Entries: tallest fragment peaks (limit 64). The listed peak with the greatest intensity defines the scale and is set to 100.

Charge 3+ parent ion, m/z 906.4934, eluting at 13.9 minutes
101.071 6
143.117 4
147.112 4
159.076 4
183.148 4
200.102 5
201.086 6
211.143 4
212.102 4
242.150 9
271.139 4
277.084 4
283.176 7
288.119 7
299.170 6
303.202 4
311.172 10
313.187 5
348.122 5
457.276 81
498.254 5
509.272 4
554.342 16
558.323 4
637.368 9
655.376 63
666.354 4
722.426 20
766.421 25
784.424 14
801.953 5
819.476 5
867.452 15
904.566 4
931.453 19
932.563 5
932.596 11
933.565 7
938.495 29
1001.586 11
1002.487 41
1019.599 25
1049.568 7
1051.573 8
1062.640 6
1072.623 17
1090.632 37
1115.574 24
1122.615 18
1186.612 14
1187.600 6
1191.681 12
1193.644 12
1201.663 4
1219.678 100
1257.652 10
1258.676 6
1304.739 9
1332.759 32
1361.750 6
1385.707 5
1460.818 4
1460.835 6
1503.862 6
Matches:
- GLQVRPAPLSAELQAALAM[Oxidation]EPTPGGVK, 0.99
PTMs: oxidation on M19 | Molecular formula: C119H201N33O37S | Theoretical neutral mass: 2716.4582 Da | Bonds covered: 20 of 26 | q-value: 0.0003
Matched peaks: 101.071 is imm Q, 143.117 is a2, 147.112 is y1, 159.076 is int(SA), 183.148 is int(PL-CO), 200.102 is int(QA), 201.086 is int(AE), 211.143 is int(PL), 212.102 is int(PGG), 242.150 is int(LQ), 271.139 is int(QAA), 277.084 is int(M[Oxidation]E), 288.119 is int(SAE), 299.170 is b3, 303.202 is y3, 311.172 is int(PGGV), 313.187 is int(LQA), 348.122 is int(AM[Oxidation]E), 457.276 is y5, 498.254 is int(PLSAE), 509.272 is int(PTPGGV), 554.342 is b5, 558.323 is y6, 637.368 is y7-H2O, 655.376 is y7, 722.426 is b7, 766.421 is b15^2, 784.424 is y8, 801.953 is b16^2, 819.476 is b8, 867.452 is y9-CH4SO, 904.566 is a9, 931.453 is y9, 932.563 is b9, 938.495 is y10-CH4SO, 1001.586 is b10-H2O, 1002.487 is y10, 1019.599 is b10, 1051.573 is y11-CH4SO, 1062.640 is a11, 1072.623 is b11-H2O, 1090.632 is b11, 1115.574 is y11, 1122.615 is y12-CH4SO, 1186.612 is y12, 1191.681 is a12, 1193.644 is y13-CH4SO, 1201.663 is b12-H2O, 1219.678 is b12, 1257.652 is y13, 1332.759 is b13, 1385.707 is y14, 1460.818 is b14

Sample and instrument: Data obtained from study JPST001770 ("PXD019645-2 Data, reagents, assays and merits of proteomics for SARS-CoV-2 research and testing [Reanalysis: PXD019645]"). The peptides result from digestion with trypsin. Recorded on Orbitrap Fusion Lumos.